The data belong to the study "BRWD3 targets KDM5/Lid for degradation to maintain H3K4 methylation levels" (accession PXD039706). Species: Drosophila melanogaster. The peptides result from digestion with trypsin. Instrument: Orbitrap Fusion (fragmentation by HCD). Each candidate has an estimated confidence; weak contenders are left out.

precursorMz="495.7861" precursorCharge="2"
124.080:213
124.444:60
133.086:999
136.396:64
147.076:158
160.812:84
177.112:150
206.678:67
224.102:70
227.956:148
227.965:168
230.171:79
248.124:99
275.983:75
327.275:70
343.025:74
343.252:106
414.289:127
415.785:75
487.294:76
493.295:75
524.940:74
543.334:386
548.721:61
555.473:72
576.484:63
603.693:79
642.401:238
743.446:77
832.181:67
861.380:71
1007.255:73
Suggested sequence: (tmt)-LAEVTTQ
Reliability: almost certain, 99%
Modified residues: a TMT 6/10/11-plex tag on the N-terminus
Formula: C40[13C]4H76N9[15N]O15
Monoisotopic mass: 989.5596 Da
Share of listed intensity explained: 30%
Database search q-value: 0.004
Peptide ends: one end was not made by the enzyme
Assignments:
147.076  y1+
230.171  cleaved tag
248.124  y2+
343.252  b1+
414.289  b2+
543.334  b3+
642.401  b4+
743.446  b5+